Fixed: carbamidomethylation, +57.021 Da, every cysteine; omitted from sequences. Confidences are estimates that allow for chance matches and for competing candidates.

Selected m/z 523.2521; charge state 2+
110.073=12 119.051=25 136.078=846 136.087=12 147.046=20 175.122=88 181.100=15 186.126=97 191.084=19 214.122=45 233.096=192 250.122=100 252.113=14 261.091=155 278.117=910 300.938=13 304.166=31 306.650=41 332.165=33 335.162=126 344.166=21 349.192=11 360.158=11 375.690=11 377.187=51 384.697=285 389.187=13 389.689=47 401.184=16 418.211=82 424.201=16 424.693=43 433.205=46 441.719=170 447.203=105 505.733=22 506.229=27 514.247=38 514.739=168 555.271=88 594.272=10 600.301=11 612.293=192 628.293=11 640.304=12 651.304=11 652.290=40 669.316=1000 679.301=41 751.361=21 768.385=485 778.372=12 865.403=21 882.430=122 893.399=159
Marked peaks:
175.122 y1
304.166 y2
418.211 y3
555.271 y4
612.293 y5
306.650 y5²⁺
669.316 y6
335.162 y6²⁺
768.385 y7
384.697 y7²⁺
882.430 y8
441.719 y8²⁺
278.117 b2
377.187 b3
628.293 b6
401.184 y3-NH3
651.304 y6-H2O
652.290 y6-NH3
751.361 y7-NH3
375.690 y7-H2O²⁺
865.403 y8-NH3
433.205 y8-NH3²⁺
261.091 b2-NH3
360.158 b3-NH3
250.122 a2
349.192 a3
600.301 a6
514.247 prec-H2O²⁺
514.739 prec-NH3²⁺
186.126 internal-NV-CO
214.122 internal-NV
252.113 internal-HN
110.073 H immonium
136.078 Y immonium
Proposed peptide: YNVGGHNER
ID confidence: 99%
Other possibilities: none
Modified residues: none | Elemental formula: C43H64N16O15 | Theoretical neutral mass: 1044.4737 Da | Error: +15.2 ppm | Explained intensity: 86% | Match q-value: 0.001 | Precursor neutral mass: 1044.490 Da

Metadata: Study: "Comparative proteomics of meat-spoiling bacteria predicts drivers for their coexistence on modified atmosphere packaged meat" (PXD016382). Recorded for this sample: material: bacterial cells; medium: meat simulation medium; time: exponential growth phase. The proteins were cleaved with trypsin. Acquired on Q Exactive HF-X with HCD.